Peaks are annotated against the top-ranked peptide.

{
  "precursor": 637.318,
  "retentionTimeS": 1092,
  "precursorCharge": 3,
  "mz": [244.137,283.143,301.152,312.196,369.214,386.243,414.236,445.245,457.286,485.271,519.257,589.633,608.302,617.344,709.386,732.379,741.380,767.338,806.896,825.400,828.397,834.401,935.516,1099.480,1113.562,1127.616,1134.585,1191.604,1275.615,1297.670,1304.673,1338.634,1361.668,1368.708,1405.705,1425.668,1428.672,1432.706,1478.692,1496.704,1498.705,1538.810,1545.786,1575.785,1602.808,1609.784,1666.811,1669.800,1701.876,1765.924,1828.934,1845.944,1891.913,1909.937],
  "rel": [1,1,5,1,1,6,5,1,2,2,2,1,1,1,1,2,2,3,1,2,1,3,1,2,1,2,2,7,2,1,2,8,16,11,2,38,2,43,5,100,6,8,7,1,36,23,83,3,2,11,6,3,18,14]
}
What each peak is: 283.143 b(4)-H2O+, 301.152 b(4)+, 386.243 a(5)+, 414.236 b(5)+, 485.271 b(6)+, 608.302 y(17)+++, 825.400 y(15)-NH3++, 1134.585 y(9)+, 1191.604 y(10)+, 1338.634 y(11)+, 1361.668 y(12)-CH4SO+, 1425.668 y(12)+, 1432.706 y(13)-CH4SO+, 1478.692 y(13)-H2O+, 1496.704 y(13)+, 1545.786 y(14)-CH4SO+, 1602.808 y(15)-CH4SO+, 1609.784 y(14)+, 1666.811 y(15)+, 1701.876 y(16)-CH4SO+, 1909.937 p+
Proposed peptide: SGVGIASM[Oxidation]GVM[Dioxidation]RPELAMR
Est. probability: 15%
Runners-up: SGVGIASM[Oxidation]GVMRPELAM[Dioxidation]R (confidence 10%); SGVGIASMGVM[Dioxidation]RPELAM[Oxidation]R (confidence 10%)
These differ only in where the modification sits.
Neutral mass: 1908.932 Da

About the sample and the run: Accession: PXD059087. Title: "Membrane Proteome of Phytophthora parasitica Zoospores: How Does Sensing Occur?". Organism(s): Phytophthora nicotianae. Recorded for this sample: material: zoospore flagella membrane fraction; time: zoospore stage; medium: V8 liquid medium, then 2% water agar for 7 days, zoospores released in water; extract: membrane-enriched (Mem-PER), SDS-PAGE gel band in-gel tryptic digest. The digesting enzyme was trypsin. Acquisition was done on timsTOF Pro.